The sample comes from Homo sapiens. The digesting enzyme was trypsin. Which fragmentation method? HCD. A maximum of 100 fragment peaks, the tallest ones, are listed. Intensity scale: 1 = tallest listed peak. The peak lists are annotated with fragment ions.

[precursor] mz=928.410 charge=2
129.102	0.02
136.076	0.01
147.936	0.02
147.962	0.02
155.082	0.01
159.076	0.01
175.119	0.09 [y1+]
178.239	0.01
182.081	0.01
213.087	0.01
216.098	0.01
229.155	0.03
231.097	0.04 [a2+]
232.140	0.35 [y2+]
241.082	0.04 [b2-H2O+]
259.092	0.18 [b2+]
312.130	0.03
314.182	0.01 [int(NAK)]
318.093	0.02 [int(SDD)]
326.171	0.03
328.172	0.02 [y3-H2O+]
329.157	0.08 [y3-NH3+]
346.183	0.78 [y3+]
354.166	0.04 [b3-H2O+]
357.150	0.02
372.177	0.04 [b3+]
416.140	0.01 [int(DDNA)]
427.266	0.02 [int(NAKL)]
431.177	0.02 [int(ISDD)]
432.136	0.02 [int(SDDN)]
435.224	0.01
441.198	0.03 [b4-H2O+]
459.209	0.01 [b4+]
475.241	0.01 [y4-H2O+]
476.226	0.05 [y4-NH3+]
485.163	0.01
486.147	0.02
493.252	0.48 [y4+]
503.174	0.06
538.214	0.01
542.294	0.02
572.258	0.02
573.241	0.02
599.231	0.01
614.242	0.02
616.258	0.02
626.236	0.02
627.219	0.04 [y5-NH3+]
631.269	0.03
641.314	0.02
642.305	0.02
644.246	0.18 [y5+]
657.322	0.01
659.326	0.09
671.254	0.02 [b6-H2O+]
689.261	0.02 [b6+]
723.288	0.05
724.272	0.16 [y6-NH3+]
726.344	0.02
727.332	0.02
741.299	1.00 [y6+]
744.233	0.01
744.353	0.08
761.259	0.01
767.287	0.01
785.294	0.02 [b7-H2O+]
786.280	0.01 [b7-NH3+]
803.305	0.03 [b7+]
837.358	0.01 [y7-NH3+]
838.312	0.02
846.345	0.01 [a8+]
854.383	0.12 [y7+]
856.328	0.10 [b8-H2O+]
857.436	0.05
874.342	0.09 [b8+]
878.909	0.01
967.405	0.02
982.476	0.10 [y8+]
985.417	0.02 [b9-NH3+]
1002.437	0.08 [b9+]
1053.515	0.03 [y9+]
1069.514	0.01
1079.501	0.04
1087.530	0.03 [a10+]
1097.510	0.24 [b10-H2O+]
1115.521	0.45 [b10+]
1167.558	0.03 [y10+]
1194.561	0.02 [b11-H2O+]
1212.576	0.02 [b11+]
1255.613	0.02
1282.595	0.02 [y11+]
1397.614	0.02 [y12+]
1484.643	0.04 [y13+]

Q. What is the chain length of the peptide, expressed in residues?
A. Residues: 16.

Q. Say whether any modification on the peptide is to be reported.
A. Yes, trioxidation on C12.

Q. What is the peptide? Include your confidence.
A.
  EEISDDNAKLPC(+47.98)FNGR (fairly confident)

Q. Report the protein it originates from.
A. Segment polarity protein dishevelled homolog DVL-3 (DVL3, Q92997), residues 58 to 73.

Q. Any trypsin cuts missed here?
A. 1; cleavage was missed after K9.

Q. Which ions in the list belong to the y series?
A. y1, y2, y3, y4, y5, y6, y7, y8, y9, y10, y11, y12 and y13.